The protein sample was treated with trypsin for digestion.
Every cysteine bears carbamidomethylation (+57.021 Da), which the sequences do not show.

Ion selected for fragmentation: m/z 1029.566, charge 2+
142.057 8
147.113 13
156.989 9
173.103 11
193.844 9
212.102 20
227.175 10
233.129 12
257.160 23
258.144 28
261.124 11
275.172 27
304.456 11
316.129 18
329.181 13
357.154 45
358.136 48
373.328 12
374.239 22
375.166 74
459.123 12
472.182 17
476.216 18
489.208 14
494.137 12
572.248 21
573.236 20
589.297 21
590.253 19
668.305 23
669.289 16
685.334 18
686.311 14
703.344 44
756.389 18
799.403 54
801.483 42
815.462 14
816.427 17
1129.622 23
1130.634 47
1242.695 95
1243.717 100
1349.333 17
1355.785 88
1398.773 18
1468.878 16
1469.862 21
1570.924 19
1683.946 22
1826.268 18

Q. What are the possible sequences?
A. NPYNTLILVNDKGEIVQK
Probability: 0.99
Other contenders: n/a

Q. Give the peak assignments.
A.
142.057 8 none
147.113 13 y1
156.989 9 none
173.103 11 none
193.844 9 none
212.102 20 b2
227.175 10 int. LI
233.129 12 int. PY-28
257.160 23 y2-18
258.144 28 y2-17
261.124 11 int. PY
275.172 27 y2
304.456 11 none
316.129 18 none
329.181 13 int. NTL
357.154 45 b3-18
358.136 48 b3-17
373.328 12 none
374.239 22 y3
375.166 74 b3
459.123 12 none
472.182 17 b4-17
476.216 18 int. PYNT
489.208 14 b4
494.137 12 none
572.248 21 b5-18
573.236 20 b5-17
589.297 21 int. PYNTL
590.253 19 b5
668.305 23 none
669.289 16 none
685.334 18 b6-18
686.311 14 b6-17
703.344 44 b6
756.389 18 none
799.403 54 b7-17
801.483 42 y7
815.462 14 none
816.427 17 b7
1129.622 23 y10
1130.634 47 none
1242.695 95 y11
1243.717 100 none
1349.333 17 none
1355.785 88 y12
1398.773 18 none
1468.878 16 y13
1469.862 21 none
1570.924 19 none
1683.946 22 y15
1826.268 18 none

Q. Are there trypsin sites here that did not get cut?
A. Yes, 1: after K12.

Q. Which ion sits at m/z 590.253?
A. The identity of the m/z 590.253 peak is b5: the first 5 residues (NPYNT), charge 1+.

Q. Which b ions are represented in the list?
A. b2, b3, b4, b5, b6 and b7.

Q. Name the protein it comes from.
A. Aliphatic amidase (amiE, O25067, Helicobacter pylori), residues 113 to 130.